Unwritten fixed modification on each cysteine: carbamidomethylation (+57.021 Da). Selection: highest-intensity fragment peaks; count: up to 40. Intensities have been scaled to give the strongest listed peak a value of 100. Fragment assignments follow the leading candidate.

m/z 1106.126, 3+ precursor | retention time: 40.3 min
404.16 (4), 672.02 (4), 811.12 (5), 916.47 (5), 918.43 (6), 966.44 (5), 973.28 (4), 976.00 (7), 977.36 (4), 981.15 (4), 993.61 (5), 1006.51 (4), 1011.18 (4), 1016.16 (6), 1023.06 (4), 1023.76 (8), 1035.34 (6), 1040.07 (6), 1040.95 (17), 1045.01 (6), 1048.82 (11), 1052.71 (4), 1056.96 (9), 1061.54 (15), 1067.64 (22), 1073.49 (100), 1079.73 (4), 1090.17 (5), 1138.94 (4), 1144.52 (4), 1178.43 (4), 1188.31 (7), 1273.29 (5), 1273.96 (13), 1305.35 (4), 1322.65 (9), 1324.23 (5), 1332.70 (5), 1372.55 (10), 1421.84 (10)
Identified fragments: 1332.70 (y_10); 1144.52 (y_19++); 1188.31 (y_20++); 1273.96 (y_22++); 1322.65 (y_23++); 1421.84 (y_25++); 1048.82 (y_29+++); 1138.94 (y_20-H3PO4++); 1324.23 (y_24-H3PO4++); 1372.55 (y_25-H3PO4++); 1073.49 (p-H3PO4+++)
ID: GDGGSTPTPGDSLQNPDTASEALS(ph)EPES(ph)QRR (less likely, 35%); else GDGGSTPTPGDSLQNPDTAS(ph)EALSEPES(ph)QRR (less likely, 25%); else GDGGSTPTPGDSLQNPDT(ph)ASEALSEPES(ph)QRR (less likely, 10%); else GDGGSTPTPGDSLQNPDTAS(ph)EALS(ph)EPESQRR (less likely, 10%)
Neutral mass: 3315.356 Da

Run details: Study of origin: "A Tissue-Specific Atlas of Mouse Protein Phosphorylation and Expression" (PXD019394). The sample is from Mus musculus. The sample: run type: fraction series; material: testis; extract: phosphopeptides, SCX-IMAC enrichment; fraction: 5. The protein sample was treated with trypsin for digestion. Mass spectrometer LTQ Orbitrap, fragmentation CID. Fragment tolerance: 0.5 m/z.